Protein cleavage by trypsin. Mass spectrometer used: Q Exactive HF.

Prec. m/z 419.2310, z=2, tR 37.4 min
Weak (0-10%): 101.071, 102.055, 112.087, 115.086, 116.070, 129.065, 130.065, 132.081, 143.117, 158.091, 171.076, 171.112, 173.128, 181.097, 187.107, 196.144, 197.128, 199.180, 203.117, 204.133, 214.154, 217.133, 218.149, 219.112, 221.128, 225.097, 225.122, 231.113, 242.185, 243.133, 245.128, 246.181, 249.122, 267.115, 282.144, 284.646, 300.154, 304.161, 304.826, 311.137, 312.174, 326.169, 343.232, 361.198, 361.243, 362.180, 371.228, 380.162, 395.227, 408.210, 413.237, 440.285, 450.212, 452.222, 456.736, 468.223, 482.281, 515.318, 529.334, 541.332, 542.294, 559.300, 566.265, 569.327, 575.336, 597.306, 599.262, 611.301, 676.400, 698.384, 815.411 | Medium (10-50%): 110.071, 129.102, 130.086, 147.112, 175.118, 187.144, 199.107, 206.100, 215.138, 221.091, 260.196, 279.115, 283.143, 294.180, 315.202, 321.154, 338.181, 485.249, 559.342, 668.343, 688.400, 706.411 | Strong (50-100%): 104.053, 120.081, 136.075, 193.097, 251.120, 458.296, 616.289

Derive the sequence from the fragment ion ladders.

Converting the precursor at m/z 419.2310 (2+) to neutral mass gives 836.447 Da.

Starting from water plus a proton (19.018), the y series reads from the C-terminus:
y1 147.112: +128.094 = K
y2 260.196: +113.084 = L/I
y3 361.243: +101.047 = T
y4 458.296: +97.053 = P
y5 559.342: +101.046 = T
y6 706.411: +147.069 = F
What remains between the final y ion and the whole peptide (MH+)? 131.04 = M

b series from the N-terminal end, starting value H+ (1.007):
b2 279.115: +278.108 = a gap (could be D + Y, or F + M, in either order)
b3 380.162: +101.047 = T

The matched peptide is MFTPTLK, calculated mass 836.447 Da. The ladders do not distinguish L from I.

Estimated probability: 99%
Peak annotations: Imm-M at 104.053, a2 at 251.120, Imm-F at 120.081, y4 at 458.296, y5 at 559.342, y6 at 706.411, y1 at 147.112, y1-H2O at 129.102, y6-H2O at 688.400, b2 at 279.115, y2 at 260.196, y1-NH3 at 130.086, y3 at 361.243, y4-H2O at 440.285, y5-H2O at 541.332, TPT-H2O internal at 282.144, TPT internal at 300.154, y3-H2O at 343.232, b3 at 380.162, TPTL internal at 413.237, y2-H2O at 242.185
Probably co-isolated: HSLNNLIESVK (3+), giving b2 at 225.097, y2 at 246.181, b3 at 338.181, b4 at 452.222, b5 at 566.265, y5 at 575.336